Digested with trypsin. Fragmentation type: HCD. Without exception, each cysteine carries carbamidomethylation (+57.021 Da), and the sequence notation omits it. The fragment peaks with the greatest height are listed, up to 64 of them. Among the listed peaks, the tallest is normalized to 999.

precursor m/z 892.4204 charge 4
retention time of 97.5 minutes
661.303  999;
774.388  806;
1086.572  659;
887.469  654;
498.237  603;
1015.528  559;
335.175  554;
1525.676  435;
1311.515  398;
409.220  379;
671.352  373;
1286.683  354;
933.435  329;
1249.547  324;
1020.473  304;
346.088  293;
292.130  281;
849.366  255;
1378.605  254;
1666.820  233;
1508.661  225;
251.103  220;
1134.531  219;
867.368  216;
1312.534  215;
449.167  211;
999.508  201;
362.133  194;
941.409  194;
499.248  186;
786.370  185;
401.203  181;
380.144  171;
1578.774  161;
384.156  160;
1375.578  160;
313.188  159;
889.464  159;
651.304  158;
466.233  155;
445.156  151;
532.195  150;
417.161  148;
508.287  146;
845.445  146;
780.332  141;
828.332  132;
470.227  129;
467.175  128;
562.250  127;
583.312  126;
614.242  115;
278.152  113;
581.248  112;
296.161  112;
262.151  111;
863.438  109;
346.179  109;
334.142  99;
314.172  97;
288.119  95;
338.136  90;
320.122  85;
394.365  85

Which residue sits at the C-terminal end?
Lysine, i.e. K.

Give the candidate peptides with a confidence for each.
EALSTYDSVDDDVLQSYSEYSLAQLIYYGMK 0.99

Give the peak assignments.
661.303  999 [y5];
774.388  806 [y6];
1086.572  659 [y9];
887.469  654 [y7];
498.237  603 [y4];
1015.528  559 [y8];
335.175  554 [y3];
1525.676  435 [unknown];
1311.515  398 [b12];
409.220  379 [unknown];
671.352  373 [unknown];
1286.683  354 [y11];
933.435  329 [unknown];
1249.547  324 [unknown];
1020.473  304 [unknown];
346.088  293 [int DDD];
292.130  281 [unknown];
849.366  255 [b8-H2O];
1378.605  254 [unknown];
1666.820  233 [unknown];
1508.661  225 [unknown];
251.103  220 [int SY];
1134.531  219 [unknown];
867.368  216 [b8];
1312.534  215 [unknown];
449.167  211 [unknown];
999.508  201 [unknown];
362.133  194 [int TYD-H2O];
941.409  194 [unknown];
499.248  186 [unknown];
786.370  185 [unknown];
401.203  181 [b4];
380.144  171 [int TYD];
1578.774  161 [y13];
384.156  160 [int YYG];
1375.578  160 [unknown];
313.188  159 [int LAQ];
889.464  159 [unknown];
651.304  158 [unknown];
466.233  155 [unknown];
445.156  151 [int VDDD];
532.195  150 [unknown];
417.161  148 [int DSVD];
508.287  146 [unknown];
845.445  146 [unknown];
780.332  141 [b7];
828.332  132 [unknown];
470.227  129 [unknown];
467.175  128 [int STYD];
562.250  127 [unknown];
583.312  126 [unknown];
614.242  115 [unknown];
278.152  113 [y2];
581.248  112 [unknown];
296.161  112 [b3-H2O];
262.151  111 [unknown];
863.438  109 [unknown];
346.179  109 [unknown];
334.142  99 [unknown];
314.172  97 [b3];
288.119  95 [unknown];
338.136  90 [int SYS];
320.122  85 [int SYS-H2O];
394.365  85 [unknown]

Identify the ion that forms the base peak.
The ion observed at m/z 661.303 is y5. It represents the last 5 residues (YYGMK), charge 1+.

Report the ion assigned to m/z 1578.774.
The peak at m/z 1578.774 is y13: the last 13 residues (EYSLAQLIYYGMK), charge 1+.

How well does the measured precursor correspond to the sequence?
That is an error of +5.3 ppm, since the calculated m/z is 892.4156.